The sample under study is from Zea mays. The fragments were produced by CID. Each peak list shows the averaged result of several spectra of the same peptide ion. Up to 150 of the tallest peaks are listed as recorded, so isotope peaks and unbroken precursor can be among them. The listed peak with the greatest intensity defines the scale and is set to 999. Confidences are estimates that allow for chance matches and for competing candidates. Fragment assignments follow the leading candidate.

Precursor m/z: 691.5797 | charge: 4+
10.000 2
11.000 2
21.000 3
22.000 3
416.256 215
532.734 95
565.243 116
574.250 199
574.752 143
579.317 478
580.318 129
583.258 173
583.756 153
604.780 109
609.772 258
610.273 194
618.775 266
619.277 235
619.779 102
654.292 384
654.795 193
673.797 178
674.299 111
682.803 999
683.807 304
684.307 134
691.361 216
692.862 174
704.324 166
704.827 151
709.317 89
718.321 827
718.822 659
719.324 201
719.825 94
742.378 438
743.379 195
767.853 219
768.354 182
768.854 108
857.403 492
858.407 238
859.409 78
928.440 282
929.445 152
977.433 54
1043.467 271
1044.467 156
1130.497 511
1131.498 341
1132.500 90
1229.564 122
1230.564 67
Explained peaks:
* 682.803 = b15^2+
* 718.321 = b16^2+
* 718.822 = b16^2+ 13C
* 1130.497 = y10
* 857.403 = y7
* 579.317 = y5
* 742.378 = y6
* 654.292 = b14^2+
* 1131.498 = y10 13C
* 928.440 = y8
* 1043.467 = y9
* 618.775 = b13^2+
* 609.772 = b13-18^2+
* 858.407 = y7 13C
* 619.277 = b13^2+ 13C
* 767.853 = b17^2+
* 416.256 = y4
* 719.324 = b16^2+ 13C2
* 574.250 = b12-18^2+
* 743.379 = y6 13C
* 610.273 = b13-18^2+ 13C
* 654.795 = b14^2+ 13C
* 768.354 = b17^2+ 13C
* 673.797 = b15-18^2+
* 583.258 = b12^2+
* 1044.467 = y9 13C
* 583.756 = b12^2+ 13C
* 929.445 = y8 13C
* 574.752 = b12-18^2+ 13C
* 580.318 = y5 13C
* 1229.564 = y11
* 674.299 = b15-18^2+ 13C
* 768.854 = b17^2+ 13C2
* 619.779 = b13^2+ 13C2
* 532.734 = b11^2+
* 719.825 = b16^2+ 13C3
* 1132.500 = y10 13C2
* 709.317 = b16-18^2+
* 859.409 = y7 13C2
* 1230.564 = y11 13C
* 977.433 = b10
Peptide call: DTVGHGTHTASTAAGAVVSDADYYGLAR (prob. 0.99)
Chemical formula: C117H179N35O43 | Monoisotopic mass: 2762.2896 Da | Intensity explained: 88% | Cleavages seen: 15 of 27